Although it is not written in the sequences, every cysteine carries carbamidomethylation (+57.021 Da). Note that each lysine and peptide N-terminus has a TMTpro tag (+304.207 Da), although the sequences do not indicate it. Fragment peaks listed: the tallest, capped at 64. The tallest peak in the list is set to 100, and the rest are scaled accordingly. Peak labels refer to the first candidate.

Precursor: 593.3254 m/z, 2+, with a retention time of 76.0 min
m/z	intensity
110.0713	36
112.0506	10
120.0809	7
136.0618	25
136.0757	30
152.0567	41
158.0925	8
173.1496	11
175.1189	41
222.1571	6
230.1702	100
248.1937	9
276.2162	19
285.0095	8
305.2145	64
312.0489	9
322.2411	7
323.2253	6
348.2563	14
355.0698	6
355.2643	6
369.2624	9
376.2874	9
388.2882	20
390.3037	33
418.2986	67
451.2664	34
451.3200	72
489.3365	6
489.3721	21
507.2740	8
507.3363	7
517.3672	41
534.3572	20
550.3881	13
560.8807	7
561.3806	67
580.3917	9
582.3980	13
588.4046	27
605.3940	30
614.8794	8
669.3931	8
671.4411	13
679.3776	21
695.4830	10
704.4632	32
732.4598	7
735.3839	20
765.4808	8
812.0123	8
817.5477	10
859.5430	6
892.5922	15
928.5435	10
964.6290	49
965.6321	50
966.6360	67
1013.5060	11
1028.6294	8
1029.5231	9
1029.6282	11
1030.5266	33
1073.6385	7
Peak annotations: 175.12 (y1+ +R), 451.27 (y3+ +YI), 679.38 (y5+ +LD), 507.27 (b2+ +SD), 735.38 (b4+ +LD), 158.09 (y1-NH3+), 136.08 (imm. Y), 305.21 (tag ion)
ID: SDLDYIR
Match probability: 70%
Close rivals: none
Neutral mass: 1184.636 Da

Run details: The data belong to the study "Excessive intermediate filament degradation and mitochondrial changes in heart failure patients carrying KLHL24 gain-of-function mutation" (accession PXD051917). The sample under study is from Homo sapiens. The protease used was trypsin. The fragmentation method was HCD, and the measurements were made on Orbitrap Exploris 480.